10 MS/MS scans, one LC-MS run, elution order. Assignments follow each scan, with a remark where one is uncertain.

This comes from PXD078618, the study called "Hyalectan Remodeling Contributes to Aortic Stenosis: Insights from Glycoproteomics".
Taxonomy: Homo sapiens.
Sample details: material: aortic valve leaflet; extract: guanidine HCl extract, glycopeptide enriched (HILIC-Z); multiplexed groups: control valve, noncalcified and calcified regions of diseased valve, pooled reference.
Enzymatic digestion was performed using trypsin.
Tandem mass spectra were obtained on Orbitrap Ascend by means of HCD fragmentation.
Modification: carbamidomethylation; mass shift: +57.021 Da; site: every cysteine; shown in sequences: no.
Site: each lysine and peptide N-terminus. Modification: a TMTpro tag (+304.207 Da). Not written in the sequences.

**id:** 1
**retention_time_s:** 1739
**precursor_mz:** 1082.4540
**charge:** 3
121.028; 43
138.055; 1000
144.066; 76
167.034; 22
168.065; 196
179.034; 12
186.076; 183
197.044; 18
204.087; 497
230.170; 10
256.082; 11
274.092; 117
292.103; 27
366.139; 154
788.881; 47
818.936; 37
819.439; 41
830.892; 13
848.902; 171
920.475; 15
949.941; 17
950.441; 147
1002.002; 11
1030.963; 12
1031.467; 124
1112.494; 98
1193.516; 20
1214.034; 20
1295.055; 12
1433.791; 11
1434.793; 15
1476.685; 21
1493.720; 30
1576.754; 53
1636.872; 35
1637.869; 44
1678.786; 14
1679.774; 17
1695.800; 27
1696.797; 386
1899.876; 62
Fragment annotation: none
Interpretation: unassigned
Neutral mass: 3244.340 Da

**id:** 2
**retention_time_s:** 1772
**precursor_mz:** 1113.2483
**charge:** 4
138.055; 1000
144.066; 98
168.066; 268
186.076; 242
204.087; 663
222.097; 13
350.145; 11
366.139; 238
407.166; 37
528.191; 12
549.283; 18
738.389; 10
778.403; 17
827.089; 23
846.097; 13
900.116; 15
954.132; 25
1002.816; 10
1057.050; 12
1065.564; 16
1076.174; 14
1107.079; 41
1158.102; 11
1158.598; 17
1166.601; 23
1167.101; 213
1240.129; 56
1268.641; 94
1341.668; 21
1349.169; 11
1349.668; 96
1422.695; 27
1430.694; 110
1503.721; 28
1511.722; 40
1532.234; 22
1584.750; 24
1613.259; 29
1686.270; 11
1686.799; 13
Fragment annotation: none
Interpretation: none found
Neutral mass: 4448.964 Da

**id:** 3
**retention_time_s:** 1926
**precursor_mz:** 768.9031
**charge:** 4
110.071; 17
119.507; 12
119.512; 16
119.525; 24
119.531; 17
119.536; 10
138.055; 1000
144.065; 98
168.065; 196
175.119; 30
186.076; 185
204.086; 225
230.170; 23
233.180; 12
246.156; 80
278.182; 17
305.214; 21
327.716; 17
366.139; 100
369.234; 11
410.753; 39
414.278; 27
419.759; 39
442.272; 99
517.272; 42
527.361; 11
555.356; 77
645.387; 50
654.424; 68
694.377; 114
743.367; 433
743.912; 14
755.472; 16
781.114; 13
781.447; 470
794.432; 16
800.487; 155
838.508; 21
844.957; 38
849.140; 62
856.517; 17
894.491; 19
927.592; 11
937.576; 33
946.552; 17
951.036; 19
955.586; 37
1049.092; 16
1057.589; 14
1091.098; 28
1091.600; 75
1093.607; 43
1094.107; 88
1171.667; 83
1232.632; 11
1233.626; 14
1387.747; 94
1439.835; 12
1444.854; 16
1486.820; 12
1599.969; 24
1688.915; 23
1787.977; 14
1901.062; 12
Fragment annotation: immonium H (110.071), ox HexNAc fragment (138.055), ox HexNAc fragment (144.065), ox HexNAc-2H2O (168.065), y1 (175.119), ox HexNAc-H2O (186.076), ox HexNAc (204.086), y2 (246.156), b2++ (278.182), intact tag (305.214), b3++ (327.716), ox HexHexNAc (366.139), b4-H2O++ (369.234), a1 (414.278), b5-H2O++ (419.759), b1 (442.272), y5 (517.272), a2 (527.361), b2 (555.356), int(PKD) (645.387), b3 (654.424), y10++ (694.377), y7 (743.367), y11++ (743.912), b4 (755.472), Y0+++ (781.447), y12++ (794.432), b9++ (800.487), b5-H2O (838.508), y13++ (844.957), Y1+++ (849.140), b5 (856.517), y14++ (894.491), a6 (927.592), b6-H2O (937.576), y15++ (951.036), b6 (955.586), b14++ (1049.092), Y0++ (1171.667), y10 (1387.747), y11 (1486.820), b9 (1599.969), y13 (1688.915), y14 (1787.977), y15 (1901.062)
Interpretation: HLVTTVPKDPEAAEAR plus O-linked sugar of composition HexNAc2Hex2 (+730.264 Da), site not determined
Certainty: 90%
Neutral mass: 3071.583 Da

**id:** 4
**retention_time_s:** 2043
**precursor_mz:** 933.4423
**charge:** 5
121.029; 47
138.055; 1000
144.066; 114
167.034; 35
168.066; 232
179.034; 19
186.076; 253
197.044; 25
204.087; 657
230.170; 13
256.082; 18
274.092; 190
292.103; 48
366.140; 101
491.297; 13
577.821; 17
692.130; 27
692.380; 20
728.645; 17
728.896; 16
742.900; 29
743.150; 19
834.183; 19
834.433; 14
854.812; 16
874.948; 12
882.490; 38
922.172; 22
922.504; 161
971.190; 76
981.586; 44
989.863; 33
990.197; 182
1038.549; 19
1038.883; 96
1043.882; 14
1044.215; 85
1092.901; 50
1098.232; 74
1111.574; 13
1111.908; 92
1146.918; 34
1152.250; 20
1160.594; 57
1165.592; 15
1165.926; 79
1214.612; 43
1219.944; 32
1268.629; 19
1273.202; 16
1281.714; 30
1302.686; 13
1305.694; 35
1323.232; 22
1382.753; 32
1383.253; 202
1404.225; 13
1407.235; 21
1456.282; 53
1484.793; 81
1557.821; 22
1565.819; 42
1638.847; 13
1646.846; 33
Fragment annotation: none
Interpretation: unassigned
Neutral mass: 4662.175 Da

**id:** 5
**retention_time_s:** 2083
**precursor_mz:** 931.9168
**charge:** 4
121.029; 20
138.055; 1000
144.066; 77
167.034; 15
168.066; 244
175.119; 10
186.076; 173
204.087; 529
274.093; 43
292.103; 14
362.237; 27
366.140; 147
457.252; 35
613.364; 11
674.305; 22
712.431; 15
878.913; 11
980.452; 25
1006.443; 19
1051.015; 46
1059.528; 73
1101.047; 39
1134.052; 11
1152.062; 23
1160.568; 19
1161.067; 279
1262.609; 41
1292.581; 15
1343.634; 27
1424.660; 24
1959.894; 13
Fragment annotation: ox HexNAc fragment (138.055), ox HexNAc fragment (144.066), ox HexNAc-2H2O (168.066), y1 (175.119), ox HexNAc-H2O (186.076), ox HexNAc (204.087), b1 (362.237), ox HexHexNAc (366.140), y4 (457.252), b4 (613.364), y6 (674.305), b5 (712.431), y17++ (878.913), Y0++ (1059.528), Y1++ (1161.067), Y2++ (1262.609), y12 (1292.581), Y3++ (1343.634), Y4++ (1424.660)
Interpretation: GPPGVNGTQGFQGCPGQR plus an N-glycan near 1607 Da; its composition is open
Certainty: 90%
Neutral mass: 3723.638 Da

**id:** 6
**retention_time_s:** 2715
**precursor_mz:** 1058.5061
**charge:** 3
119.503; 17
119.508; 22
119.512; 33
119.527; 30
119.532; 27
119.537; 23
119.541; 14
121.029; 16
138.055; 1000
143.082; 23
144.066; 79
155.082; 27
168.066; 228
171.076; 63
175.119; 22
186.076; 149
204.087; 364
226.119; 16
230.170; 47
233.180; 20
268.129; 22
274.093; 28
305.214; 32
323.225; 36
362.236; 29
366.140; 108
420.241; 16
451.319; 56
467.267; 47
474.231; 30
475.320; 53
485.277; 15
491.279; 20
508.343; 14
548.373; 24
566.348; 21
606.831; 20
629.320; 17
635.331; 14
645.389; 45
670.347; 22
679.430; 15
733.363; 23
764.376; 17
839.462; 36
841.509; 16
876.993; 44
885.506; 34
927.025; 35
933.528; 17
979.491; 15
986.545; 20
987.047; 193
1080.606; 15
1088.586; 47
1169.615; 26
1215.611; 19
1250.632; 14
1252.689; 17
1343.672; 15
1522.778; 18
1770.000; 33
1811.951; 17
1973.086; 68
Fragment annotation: ox HexNAc fragment (138.055), ox HexNAc fragment (144.066), ox HexNAc-2H2O (168.066), ox HexNAc-H2O (186.076), ox HexNAc (204.087), intact tag (305.214), ox HexHexNAc (366.140), y1 (451.319), y2 (566.348), y3 (679.430), y4 (839.462), Y0++ (885.506), Y1++ (987.047), y6 (1080.606), Y2++ (1088.586), Y3++ (1169.615), Y4++ (1250.632), y8 (1252.689), Y0 (1770.000), Y1 (1973.086)
Interpretation: NVTAQICIDK with an N-glycan of about 1403 Da, composition not settled
Certainty: 90%
Neutral mass: 3172.496 Da

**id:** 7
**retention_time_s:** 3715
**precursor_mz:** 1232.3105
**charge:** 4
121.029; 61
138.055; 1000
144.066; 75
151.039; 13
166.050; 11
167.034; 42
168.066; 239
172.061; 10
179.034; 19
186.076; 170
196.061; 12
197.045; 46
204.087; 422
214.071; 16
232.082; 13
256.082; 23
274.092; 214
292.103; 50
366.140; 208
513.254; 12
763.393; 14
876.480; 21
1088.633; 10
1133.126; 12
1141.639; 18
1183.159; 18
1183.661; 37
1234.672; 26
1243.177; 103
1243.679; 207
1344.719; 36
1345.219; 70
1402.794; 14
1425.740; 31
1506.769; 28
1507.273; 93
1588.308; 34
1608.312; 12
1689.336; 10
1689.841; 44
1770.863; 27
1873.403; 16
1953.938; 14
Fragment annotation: ox HexNAc fragment (138.055), ox HexNAc fragment (144.066), ox HexNAc-2H2O (168.066), ox HexNAc-H2O (186.076), ox HexNAc (204.087), ox NeuAc-H2O (274.092), ox NeuAc (292.103), ox HexHexNAc (366.140), y4 (513.254), y6 (763.393), y7 (876.480), y9 (1088.633), Y0++ (1141.639), Y1++ (1243.177), Y1++ 13C (1243.679), Y2++ (1344.719), Y2++ 13C (1345.219), y12 (1402.794), Y3++ (1425.740), Y4++ (1506.769), Y4++ 13C (1507.273)
Interpretation: NSFN[+2643.9414]ISNLLVLHLSHNR
Certainty: 90%
Intensity explained: 85%; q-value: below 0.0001; Neutral mass: 4925.213 Da; Residues whose order the peaks leave open: N1-I5, S6-L8, L9-V10, H12-L13, S14-R17

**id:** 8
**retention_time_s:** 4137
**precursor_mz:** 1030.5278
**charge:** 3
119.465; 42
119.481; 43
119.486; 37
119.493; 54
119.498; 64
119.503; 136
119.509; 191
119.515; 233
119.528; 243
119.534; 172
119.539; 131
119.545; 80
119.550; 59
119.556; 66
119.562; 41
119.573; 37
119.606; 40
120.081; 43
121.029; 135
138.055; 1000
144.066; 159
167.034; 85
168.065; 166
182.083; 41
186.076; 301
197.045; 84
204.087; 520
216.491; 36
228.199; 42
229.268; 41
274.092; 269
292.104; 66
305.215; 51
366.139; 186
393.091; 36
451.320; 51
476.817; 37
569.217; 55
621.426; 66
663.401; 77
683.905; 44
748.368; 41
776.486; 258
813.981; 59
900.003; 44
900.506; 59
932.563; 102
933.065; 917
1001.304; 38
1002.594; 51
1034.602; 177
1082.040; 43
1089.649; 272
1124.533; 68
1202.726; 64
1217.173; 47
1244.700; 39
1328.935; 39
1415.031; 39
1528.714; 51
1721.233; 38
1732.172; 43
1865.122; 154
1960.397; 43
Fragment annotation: ox HexNAc fragment (138.055), ox HexNAc fragment (144.066), ox HexNAc-2H2O (168.065), ox HexNAc-H2O (186.076), ox HexNAc (204.087), ox NeuAc-H2O (274.092), ox NeuAc (292.104), intact tag (305.215), ox HexHexNAc (366.139), y1 (451.320), y3 (621.426), b4 (663.401), b5 (776.486), Y0++ (933.065), Y1++ (1034.602), y7 (1089.649), y8 (1202.726), b9 (1244.700), Y0 (1865.122)
Interpretation: SATVIPEIEGIK and O-linked sugar of composition HexNAc3Hex2NeuAc1 (+1224.439 Da), position not fixed by the fragments
Certainty: 90%
Neutral mass: 3088.562 Da

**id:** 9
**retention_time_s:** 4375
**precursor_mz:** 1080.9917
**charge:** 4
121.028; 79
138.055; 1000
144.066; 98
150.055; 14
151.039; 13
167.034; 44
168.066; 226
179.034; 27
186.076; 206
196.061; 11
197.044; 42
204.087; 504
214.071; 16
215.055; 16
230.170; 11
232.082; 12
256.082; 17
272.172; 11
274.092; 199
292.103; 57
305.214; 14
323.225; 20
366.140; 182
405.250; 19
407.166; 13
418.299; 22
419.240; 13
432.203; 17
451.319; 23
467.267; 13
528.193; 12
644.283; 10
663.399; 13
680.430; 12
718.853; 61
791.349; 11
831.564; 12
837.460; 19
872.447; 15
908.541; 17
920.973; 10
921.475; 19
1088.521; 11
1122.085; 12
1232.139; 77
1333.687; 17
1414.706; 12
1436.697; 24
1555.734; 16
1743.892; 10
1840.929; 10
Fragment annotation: ox HexNAc fragment (138.055), ox HexNAc fragment (144.066), ox HexNAc-2H2O (168.066), ox HexNAc-H2O (186.076), ox HexNAc (204.087), y2 (272.172), intact tag (305.214), ox HexHexNAc (366.140), b1 (418.299), y3 (419.240), ox Hex2HexNAc (528.193), b3 (680.430), y7 (837.460), b5 (908.541), Y1++ (1232.139), Y2++ (1333.687), Y3++ (1414.706)
Interpretation: IYVLDGTQNDTAFVFPR plus an N-glycan near 2061 Da; its composition is open
Certainty: 90%
Neutral mass: 4319.938 Da

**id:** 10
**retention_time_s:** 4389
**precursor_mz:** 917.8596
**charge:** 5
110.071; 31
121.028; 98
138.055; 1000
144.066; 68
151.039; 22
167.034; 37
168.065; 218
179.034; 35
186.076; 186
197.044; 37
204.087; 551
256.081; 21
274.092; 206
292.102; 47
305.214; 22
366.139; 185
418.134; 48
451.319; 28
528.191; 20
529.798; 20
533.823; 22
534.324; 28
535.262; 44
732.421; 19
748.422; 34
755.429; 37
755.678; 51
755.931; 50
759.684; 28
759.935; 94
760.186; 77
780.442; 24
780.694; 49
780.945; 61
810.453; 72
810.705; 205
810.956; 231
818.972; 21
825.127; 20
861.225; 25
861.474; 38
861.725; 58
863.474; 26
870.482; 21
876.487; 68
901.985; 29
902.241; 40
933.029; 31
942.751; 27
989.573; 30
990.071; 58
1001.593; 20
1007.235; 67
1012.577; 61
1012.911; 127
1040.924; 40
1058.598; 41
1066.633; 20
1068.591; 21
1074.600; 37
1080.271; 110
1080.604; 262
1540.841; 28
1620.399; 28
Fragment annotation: immonium H (110.071), ox HexNAc fragment (138.055), ox HexNAc fragment (144.066), ox HexNAc-2H2O (168.065), ox HexNAc-H2O (186.076), ox HexNAc (204.087), ox NeuAc-H2O (274.092), ox NeuAc (292.102), intact tag (305.214), ox HexHexNAc (366.139), y1 (451.319), ox Hex2HexNAc (528.191), y6++ (529.798), b4++ (533.823), b4++ 13C (534.324), b14+++ (748.422), Y0++++ (759.684), Y0++++ 13C (759.935), Y0++++ 13C2 (760.186), b9-NH3++ (810.453), b9-NH3++ 13C (810.956), b9++ (818.972), Y2++++ (861.225), Y2++++ 13C (861.474), Y2++++ 13C2 (861.725), b10++ (876.487), b11++ (933.029), b12++ (989.573), b12++ 13C (990.071), Y0+++ (1012.577), Y0+++ 13C (1012.911), y6 (1058.598), b4 (1066.633), Y1+++ (1080.271), Y1+++ 13C (1080.604)
Interpretation: VDKDLQSLEDILHQVEN[+1548.5448]K selected as M+1
Certainty: 90%
Intensity explained: 77%; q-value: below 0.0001; Neutral mass: 4584.262 Da (M+1 peak); Residues whose order the peaks leave open: V1-D4, L5-E9, H13-Q14, V15-N17